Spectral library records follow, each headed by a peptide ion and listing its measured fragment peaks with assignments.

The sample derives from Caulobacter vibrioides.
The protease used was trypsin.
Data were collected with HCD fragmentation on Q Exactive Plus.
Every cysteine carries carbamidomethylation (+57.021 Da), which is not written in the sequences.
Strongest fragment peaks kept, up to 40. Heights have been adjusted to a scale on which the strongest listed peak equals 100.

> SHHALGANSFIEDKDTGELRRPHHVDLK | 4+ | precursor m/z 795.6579
225.098 | 100% (b2+)
260.197 | 36% (y2+)
344.147 | 33% (b3-H2O+)
362.157 | 32% (b3+)
374.156 | 11%
394.693 | 11% (b8++)
429.204 | 17% (b9-H2O++)
433.193 | 19% (b4+)
438.209 | 24% (b9++)
502.736 | 9% (b10-H2O++)
546.279 | 12% (b5+)
635.877 | 17% (y10++)
739.636 | 17% (y26++++)
739.884 | 28% (y26++++ isotope)
740.135 | 22% (y26++++ 2nd isotope)
771.401 | 11%
779.432 | 30% (y13++)
782.642 | 13%
791.406 | 14% (precursor-NH3++++)
791.655 | 9% (precursor-NH3++++ isotope)
836.948 | 15% (y14++)
875.413 | 10% (b9+)
878.784 | 22% (y23+++)
899.450 | 10%
900.995 | 24% (y15++)
916.484 | 15% (y24+++)
940.162 | 17% (y25+++)
949.981 | 12%
958.504 | 22% (y16++)
974.154 | 11% (b26+++)
985.849 | 41% (y26+++)
1014.525 | 13% (y17-NH3++)
1022.482 | 9% (b10+)
1023.031 | 43% (y17++)
1079.574 | 35% (y18++)
1153.603 | 18%
1254.147 | 13%
1280.147 | 9% (y22-H2O++)
1317.681 | 12% (y23++)
1374.211 | 13% (y24++)
Match confidence: secure, 99%